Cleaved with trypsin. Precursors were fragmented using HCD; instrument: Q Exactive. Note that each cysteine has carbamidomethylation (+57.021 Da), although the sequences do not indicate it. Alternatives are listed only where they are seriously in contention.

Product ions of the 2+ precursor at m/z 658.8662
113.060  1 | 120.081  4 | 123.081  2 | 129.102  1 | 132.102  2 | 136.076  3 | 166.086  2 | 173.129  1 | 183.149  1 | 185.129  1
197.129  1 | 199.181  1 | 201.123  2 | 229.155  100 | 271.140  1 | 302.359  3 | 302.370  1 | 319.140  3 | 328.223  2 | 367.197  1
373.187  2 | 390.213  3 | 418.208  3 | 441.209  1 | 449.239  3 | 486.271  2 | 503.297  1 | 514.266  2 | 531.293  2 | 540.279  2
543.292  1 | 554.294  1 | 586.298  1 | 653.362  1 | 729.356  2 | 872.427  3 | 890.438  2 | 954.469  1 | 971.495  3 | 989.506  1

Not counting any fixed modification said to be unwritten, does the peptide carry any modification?
No, none to report.

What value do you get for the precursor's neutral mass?
Computed: 1315.718 Da. Method: (m/z − 1.00728) × 2.

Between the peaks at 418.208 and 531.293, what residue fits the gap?
Observed 113.085, residue mass 113.084, matched to leucine or isoleucine (L/I).

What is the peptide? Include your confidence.
1. FGNVLGSAGSVVPL 99%

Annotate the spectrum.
[(120.081, "immonium F"), (132.102, "y1"), (197.129, "internal VP"), (229.155, "y2"), (271.140, "internal GNV"), (319.140, "b3"), (328.223, "y3"), (390.213, "a4"), (418.208, "b4"), (503.297, "a5"), (514.266, "b5-NH3"), (531.293, "b5"), (729.356, "b8-NH3"), (872.427, "b10-H2O"), (890.438, "b10"), (971.495, "b11-H2O"), (989.506, "b11")]

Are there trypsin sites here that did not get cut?
Zero missed sites.

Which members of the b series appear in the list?
b3, b4, b5, b10 and b11.

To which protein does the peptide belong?
Nucleoside-diphosphate sugar epimerase/dehydratase (JBJ86_05080, A0AAN5PG05), residues 455 to 468 (not unique: other genes encoding it, 5).